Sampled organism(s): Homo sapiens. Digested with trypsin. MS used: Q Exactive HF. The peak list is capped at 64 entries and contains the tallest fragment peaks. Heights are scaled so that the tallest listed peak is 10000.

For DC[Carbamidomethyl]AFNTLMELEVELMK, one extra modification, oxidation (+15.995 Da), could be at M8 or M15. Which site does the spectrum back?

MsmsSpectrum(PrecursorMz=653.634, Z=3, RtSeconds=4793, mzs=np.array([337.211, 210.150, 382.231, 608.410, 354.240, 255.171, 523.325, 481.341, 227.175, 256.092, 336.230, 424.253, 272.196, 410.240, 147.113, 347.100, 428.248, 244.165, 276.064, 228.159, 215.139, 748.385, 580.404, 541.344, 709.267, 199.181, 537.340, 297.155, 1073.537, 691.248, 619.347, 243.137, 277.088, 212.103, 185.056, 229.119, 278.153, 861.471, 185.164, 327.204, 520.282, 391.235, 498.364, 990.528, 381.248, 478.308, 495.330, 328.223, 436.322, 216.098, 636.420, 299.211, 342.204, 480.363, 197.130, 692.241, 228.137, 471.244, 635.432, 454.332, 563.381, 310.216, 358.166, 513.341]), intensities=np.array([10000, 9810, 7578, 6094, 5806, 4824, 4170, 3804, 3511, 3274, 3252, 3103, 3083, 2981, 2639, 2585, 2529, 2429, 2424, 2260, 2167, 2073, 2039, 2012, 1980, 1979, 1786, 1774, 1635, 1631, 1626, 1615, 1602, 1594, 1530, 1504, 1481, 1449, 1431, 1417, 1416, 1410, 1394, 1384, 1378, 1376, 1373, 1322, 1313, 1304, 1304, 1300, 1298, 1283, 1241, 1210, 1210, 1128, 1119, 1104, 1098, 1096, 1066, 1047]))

The site of modification is M8; the peptide is DC[Carbamidomethyl]AFNTLM[Oxidation]ELEVELMK. A fit to y(2) at 278.153, y(5) at 619.347 and y(6) at 748.385 is obtained with M8 and not with M15.

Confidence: 0.99
Marked peaks:
y(1) +K: 147.11
y(2) +M: 278.15
y(3) +L: 391.24
y(4) +E: 520.28
y(5) +V: 619.35
y(6) +E: 748.39
y(7) +L: 861.47
y(8) +E: 990.53
b(2) +DC[Carbamidomethyl]: 276.06
b(3) +A: 347.10
b(6) +FNT: 709.27
b(6)-H2O: 691.25
b(6)-NH3: 692.24